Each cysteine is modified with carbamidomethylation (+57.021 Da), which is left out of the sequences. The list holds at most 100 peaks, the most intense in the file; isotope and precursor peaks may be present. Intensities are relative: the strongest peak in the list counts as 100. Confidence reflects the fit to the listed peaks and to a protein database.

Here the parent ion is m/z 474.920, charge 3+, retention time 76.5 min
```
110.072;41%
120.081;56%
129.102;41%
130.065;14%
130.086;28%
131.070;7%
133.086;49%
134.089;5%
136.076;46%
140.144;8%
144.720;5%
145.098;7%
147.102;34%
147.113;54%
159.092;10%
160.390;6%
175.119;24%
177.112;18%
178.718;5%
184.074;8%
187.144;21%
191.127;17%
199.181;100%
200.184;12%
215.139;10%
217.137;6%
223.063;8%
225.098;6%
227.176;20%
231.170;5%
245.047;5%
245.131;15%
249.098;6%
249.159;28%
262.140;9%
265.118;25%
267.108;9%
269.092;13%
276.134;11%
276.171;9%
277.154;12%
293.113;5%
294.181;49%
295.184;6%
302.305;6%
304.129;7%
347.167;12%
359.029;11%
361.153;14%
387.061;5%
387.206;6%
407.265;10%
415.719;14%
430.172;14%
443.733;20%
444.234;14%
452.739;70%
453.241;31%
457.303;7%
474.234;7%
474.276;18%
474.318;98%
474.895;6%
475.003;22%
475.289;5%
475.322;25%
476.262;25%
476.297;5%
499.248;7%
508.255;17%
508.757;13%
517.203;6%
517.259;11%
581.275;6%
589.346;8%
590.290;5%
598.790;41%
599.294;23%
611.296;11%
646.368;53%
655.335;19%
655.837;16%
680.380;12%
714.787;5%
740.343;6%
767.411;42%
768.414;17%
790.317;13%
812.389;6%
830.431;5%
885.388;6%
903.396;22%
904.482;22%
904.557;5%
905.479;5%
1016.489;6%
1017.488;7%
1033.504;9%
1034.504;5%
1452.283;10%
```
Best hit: LLYEHSCLLFK
Assignment confidence: near certain
Other possibilities: none found
PTMs: only the fixed ones
Calculated monoisotopic mass: 1421.7377 Da
Matched intensity: 56%
Cleavages seen: 10 of 10
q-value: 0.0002
Precursor neutral mass: 1421.738 Da
Order not fixed by the main ion series: none
Annotation:
* 110.072 = Imm-H
* 120.081 = Imm-F
* 129.102 = y1-H2O
* 130.086 = y1-NH3
* 136.076 = Imm-Y
* 147.113 = y1
* 199.181 = a2
* 200.184 = a2 M+1
* 225.098 = int HS
* 227.176 = b2
* 249.098 = int EH-H2O
* 265.118 = int YE-CO
* 267.108 = int EH
* 276.171 = y2-H2O
* 277.154 = y2-NH3
* 293.113 = int YE
* 294.181 = y2
* 295.184 = y2 M+1
* 361.153 = int SCL
* 387.206 = int CLL
* 407.265 = y3
* 430.172 = int YEH
* 443.733 = y7-H2O^2
* 444.234 = y7-H2O^2 M+1
* 452.739 = y7^2
* 453.241 = y7^2 M+1
* 474.234 = int SCLL
* 508.255 = y8-H2O^2
* 508.757 = y8-H2O^2 M+1
* 517.203 = int YEHS
* 517.259 = y8^2
* 598.790 = y9^2
* 599.294 = y9^2 M+1
* 655.335 = y10^2
* 655.837 = y10^2 M+1
* 680.380 = y5
* 767.411 = y6
* 768.414 = y6 M+1
* 885.388 = b7-H2O
* 903.396 = b7
* 1016.489 = b8
* 1017.488 = b8 M+1
* 1033.504 = y8
* 1034.504 = y8 M+1

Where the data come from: The sample comes from Phaffia rhodozyma. Digested with trypsin. The measurements used Q Exactive HF-X as the mass spectrometer and HCD for fragmentation.